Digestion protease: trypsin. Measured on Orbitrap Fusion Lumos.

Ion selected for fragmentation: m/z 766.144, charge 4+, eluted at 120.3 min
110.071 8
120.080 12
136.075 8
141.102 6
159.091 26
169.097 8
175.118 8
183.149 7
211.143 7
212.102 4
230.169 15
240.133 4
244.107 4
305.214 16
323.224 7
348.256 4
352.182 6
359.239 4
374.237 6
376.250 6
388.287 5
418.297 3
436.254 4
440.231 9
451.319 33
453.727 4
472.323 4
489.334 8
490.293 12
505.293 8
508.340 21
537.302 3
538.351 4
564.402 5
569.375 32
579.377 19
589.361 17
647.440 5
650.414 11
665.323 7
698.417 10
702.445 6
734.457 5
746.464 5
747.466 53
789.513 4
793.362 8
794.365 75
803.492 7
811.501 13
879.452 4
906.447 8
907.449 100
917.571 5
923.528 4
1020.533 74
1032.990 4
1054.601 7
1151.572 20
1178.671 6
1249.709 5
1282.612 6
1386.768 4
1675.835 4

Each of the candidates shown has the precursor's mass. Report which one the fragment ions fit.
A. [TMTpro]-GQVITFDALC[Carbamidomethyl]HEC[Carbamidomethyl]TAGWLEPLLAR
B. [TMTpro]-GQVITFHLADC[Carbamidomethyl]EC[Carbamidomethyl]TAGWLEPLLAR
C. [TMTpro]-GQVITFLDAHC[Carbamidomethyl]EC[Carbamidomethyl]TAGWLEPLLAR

Choose C, [TMTpro]-GQVITFLDAHC[Carbamidomethyl]EC[Carbamidomethyl]TAGWLEPLLAR. Matches among the b and y ions: 14 for A, 14 for B and 16 for C.

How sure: secure
Explained peaks: 175.118 (y1), 359.239 (y3), 472.323 (y4), 569.375 (y5), 698.417 (y6), 811.501 (y7), 1054.601 (y9), 490.293 (b2), 589.361 (b3), 702.445 (b4), 803.492 (b5), 1178.671 (b8), 1249.709 (b9), 1386.768 (b10), 1675.835 (b12), 1032.990 (b16 2+), 110.071 (imm. H), 120.080 (imm. F), 159.091 (imm. W), 305.214 (intact tag)